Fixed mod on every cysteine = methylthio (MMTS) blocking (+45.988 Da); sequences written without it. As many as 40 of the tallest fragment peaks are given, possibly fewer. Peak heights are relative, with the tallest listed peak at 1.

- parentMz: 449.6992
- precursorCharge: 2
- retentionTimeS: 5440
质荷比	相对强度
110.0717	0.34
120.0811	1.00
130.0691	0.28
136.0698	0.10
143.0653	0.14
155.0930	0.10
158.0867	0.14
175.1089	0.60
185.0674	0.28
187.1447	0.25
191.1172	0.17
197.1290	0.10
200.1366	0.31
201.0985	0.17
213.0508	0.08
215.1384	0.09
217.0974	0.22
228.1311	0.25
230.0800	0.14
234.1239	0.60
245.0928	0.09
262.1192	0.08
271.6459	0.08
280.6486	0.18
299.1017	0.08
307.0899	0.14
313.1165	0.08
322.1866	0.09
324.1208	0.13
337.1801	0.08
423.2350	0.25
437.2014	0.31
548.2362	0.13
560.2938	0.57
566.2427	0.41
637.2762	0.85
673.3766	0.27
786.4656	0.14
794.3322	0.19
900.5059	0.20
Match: NFAELCR [secure]
Elemental formula: C37H59N11O11S2
Calculated mass: 897.3837 Da
Precursor mass error: +0.2 ppm
Share of listed intensity explained: 39%
Bond coverage: 4 of 6
Order not fixed by the main ion series: N1-F2, C6-R7
Fragment assignments: 324.1208 -> y2, 437.2014 -> y3, 566.2427 -> y4, 637.2762 -> y5, 262.1192 -> b2, 307.0899 -> y2-NH3, 548.2362 -> y4-H2O, 245.0928 -> b2-NH3, 234.1239 -> a2, 120.0811 -> imm(F)
Further peaks fit a co-eluting peptide: DNTINLIHTFR/3 at m/z 448.57, with 230.0800 -> b2, 322.1866 -> y2, 423.2350 -> y3, 560.2938 -> y4, 673.3766 -> y5, 786.4656 -> y6, 900.5059 -> y7

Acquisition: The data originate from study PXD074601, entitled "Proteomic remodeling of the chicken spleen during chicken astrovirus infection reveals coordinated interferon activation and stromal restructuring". The sample is from Gallus gallus. Experimental condition: strain: specific-pathogen-free White Leghorn; material: spleen; time: 4 days post-infection. The sample was digested using trypsin. The mass spectrometer used for acquisition was Q Exactive.